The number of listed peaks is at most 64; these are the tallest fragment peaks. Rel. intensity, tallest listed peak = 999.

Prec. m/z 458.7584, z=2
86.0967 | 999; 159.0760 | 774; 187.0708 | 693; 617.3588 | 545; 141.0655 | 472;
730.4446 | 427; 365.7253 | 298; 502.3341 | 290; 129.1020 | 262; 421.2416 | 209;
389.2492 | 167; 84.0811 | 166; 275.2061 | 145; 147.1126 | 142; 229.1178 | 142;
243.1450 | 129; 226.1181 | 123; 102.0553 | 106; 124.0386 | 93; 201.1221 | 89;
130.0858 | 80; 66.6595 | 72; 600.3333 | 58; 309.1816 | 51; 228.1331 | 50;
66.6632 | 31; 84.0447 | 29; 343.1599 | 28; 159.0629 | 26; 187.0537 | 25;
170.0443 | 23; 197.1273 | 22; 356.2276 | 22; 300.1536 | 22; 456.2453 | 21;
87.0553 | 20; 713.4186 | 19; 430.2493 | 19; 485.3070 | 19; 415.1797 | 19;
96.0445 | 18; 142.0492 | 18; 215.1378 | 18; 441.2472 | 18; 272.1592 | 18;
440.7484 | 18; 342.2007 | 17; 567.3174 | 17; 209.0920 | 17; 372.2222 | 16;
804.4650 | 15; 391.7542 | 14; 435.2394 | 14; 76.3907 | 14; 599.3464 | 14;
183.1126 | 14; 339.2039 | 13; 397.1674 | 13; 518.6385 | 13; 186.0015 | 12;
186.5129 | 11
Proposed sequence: GELDLNKK (prob. 99%)
Molecular formula: C39H69N11O14; Precursor mass error: -0.3 ppm; Share of listed intensity explained: 84%; Taxon: Mus musculus; Measured neutral mass: 915.502 Da
Ions assigned: 86.0967 immonium L/I; 159.0760 a2; 187.0708 b2; 617.3588 y5; 730.4446 y6; 365.7253 y6++; 502.3341 y4; 129.1020 y1-H2O; 421.2416 y7-H2O++; 389.2492 y3; 84.0811 immonium K-NH3; 275.2061 y2; 147.1126 y1; 229.1178 internal-LD; 243.1450 internal-NK; 102.0553 immonium E; 201.1221 internal-LD-CO; 130.0858 y1-NH3; 600.3333 y5-NH3; 309.1816 y5++; 228.1331 internal-LN; 84.0447 immonium E-H2O; 343.1599 internal-DLN; 356.2276 internal-LNK; 300.1536 b3; 456.2453 internal-LDLN; 87.0553 immonium N; 713.4186 y6-NH3; 430.2493 y7++; 485.3070 y4-NH3; 415.1797 b4; 272.1592 a3; 342.2007 internal-LDL; 372.2222 y3-NH3; 599.3464 y5-H2O; 397.1674 b4-H2O

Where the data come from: The sample was obtained from Mus musculus. Recorded for this sample: strain: Pkd1 flox/flox; Pax8rtTA; TetOCre; material: primary kidney cell culture; extract: anti-Anks3 immunoprecipitate, 75 kDa gel band. The protease here was trypsin. Instrument | Q Exactive Plus.